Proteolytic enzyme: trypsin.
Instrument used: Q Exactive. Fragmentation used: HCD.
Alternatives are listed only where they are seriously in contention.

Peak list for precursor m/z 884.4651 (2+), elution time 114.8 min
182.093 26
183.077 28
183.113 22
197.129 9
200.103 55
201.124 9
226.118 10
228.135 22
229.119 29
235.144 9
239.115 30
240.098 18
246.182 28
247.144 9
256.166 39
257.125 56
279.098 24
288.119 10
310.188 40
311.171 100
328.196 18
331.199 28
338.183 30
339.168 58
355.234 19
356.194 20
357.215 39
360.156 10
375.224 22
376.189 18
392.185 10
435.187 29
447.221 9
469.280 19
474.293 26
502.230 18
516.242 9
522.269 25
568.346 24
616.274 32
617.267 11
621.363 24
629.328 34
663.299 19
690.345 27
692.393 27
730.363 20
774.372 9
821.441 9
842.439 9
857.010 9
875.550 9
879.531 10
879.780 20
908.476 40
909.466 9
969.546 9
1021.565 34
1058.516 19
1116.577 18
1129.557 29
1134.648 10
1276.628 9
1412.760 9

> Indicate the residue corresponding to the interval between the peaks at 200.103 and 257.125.
Observed difference: 57.022. Matching residue: glycine (G). Residue mass: 57.021.

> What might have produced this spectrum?
QAGVYDLLSEAFVEVK (confident)

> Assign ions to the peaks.
y2	246.182
y3	375.224
y4	474.293
y5	621.363
y6	692.393
y7	821.441
y8	908.476
y9	1021.565
y10	1134.648
b2	200.103
b3	257.125
b4	356.194
y3-18	357.215
b2-18	182.093
b2-17	183.077
b3-18	239.115
b3-17	240.098
b4-18	338.183
b4-17	339.168
b5-17	502.230
b6-18	616.274
b8-18	842.439
b10-18	1058.516
b11-18	1129.557
b12-18	1276.628
a4	328.196
internal LS-18	183.113
internal LS	201.124
internal AGV	228.135
internal DL	229.119
internal FV	247.144
internal YD	279.098
internal SEA	288.119
internal FVE	376.189
internal YDL	392.185
internal GVYD	435.187

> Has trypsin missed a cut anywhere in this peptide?
The peptide contains none.

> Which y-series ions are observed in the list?
y2, y3, y4, y5, y6, y7, y8, y9 and y10.

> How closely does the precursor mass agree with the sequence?
Against the calculated m/z of 884.4618, the error is +3.7 ppm.

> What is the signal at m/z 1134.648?
For m/z 1134.648, the assignment is y10: the last 10 residues (LLSEAFVEVK), charge 1+.